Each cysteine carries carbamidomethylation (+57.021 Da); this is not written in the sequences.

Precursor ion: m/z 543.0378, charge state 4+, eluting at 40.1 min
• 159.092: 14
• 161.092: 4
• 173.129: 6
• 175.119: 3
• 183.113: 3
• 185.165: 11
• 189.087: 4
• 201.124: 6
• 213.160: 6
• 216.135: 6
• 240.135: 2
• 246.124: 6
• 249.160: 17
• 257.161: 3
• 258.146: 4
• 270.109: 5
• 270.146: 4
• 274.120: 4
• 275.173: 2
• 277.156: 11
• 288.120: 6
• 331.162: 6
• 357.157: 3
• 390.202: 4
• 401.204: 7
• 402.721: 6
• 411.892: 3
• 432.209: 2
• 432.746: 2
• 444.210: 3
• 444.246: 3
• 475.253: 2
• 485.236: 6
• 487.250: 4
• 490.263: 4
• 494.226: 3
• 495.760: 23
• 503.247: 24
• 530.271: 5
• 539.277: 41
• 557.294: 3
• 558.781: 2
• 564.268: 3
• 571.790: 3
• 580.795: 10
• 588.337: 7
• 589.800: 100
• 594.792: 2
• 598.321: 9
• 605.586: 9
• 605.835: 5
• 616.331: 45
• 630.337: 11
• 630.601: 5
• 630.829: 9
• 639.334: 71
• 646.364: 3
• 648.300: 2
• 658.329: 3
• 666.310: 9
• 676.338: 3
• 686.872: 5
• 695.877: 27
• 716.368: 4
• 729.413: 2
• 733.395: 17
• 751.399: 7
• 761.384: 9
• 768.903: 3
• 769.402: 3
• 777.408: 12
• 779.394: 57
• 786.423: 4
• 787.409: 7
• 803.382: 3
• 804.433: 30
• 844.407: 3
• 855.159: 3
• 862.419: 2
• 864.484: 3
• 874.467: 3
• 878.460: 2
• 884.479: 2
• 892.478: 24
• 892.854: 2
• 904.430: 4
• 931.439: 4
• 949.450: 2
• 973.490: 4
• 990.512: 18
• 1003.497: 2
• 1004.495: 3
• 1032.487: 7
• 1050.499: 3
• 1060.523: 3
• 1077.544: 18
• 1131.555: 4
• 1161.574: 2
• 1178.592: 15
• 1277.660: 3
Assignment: SKDTAIYLVTSWASRGGTQK (confidence 0.99)
PTMs: none; Elemental formula: C95H153N27O31; Precursor error: -0.2 ppm; Bond coverage: 15 of 19; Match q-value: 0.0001; From protein: Exportin-2 (Cse1, Q9XZU1); Protein positions: 429-448; Taxon: Drosophila melanogaster; Neutral mass: 2168.122 Da; Residues the ladder does not order: S1-K2, G16-T18, Q19-K20
Annotation: 589.80 [y11++], 639.33 [y12++], 779.39 [b7], 616.33 [b6], 539.28 [y10++], 804.43 [y8], 695.88 [y13++], 892.48 [b8], 503.25 [b5], 495.76 [y9++], 990.51 [y9], 1077.54 [y10], 733.40 [y7], 249.16 [int(IY-CO)], 1178.59 [y11], 159.09 [Imm-W], 777.41 [y14++], 277.16 [int(IY)], 185.17 [int(LV-CO)], 580.80 [y11-H2O++], 598.32 [b6-H2O], 761.38 [b7-H2O], 751.40 [a7], 588.34 [a6], 401.20 [int(DTAI)], 787.41 [y8-NH3], 201.12 [int(VT)], 402.72 [y8++], 485.24 [b5-H2O], 173.13 [int(VT-CO)], 331.16 [b3], 216.14 [b2], 246.12 [int(SW-CO)], 213.16 [int(LV)], 288.12 [int(DTA)], 530.27 [y10-H2O++], 270.11 [int(DTA-H2O)], 686.87 [y13-H2O++], 716.37 [y7-NH3], 274.12 [int(SW)], 490.26 [y5], 258.15 [y2-NH3], 487.25 [y9-NH3++], 189.09 [int(TS)], 973.49 [y9-NH3], 161.09 [int(TS-CO)], 390.20 [b7++], 786.42 [y8-H2O], 1060.52 [y10-NH3], 874.47 [b8-H2O], 864.48 [a8], 183.11 [int(VT-H2O)], 646.36 [y6], 1277.66 [y12], 257.16 [y2-H2O], 1003.50 [b19-NH3++], 275.17 [y2], 475.25 [a5], 1161.57 [y11-NH3], 432.21 [b4]

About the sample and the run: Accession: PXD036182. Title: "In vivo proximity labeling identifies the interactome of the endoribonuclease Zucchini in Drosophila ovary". Species: Drosophila melanogaster. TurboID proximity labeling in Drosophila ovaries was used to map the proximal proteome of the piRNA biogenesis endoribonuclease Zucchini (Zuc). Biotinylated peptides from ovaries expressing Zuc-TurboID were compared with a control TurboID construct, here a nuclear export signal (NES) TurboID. Experimental condition: material: ovary; genotype: transgenic Zucchini-TurboID; treatment: bait: Zucchini-TurboID; extract: streptavidin-enriched biotinylated peptides. Proteins were subjected to digestion with trypsin. Acquisition: HCD on Orbitrap Eclipse.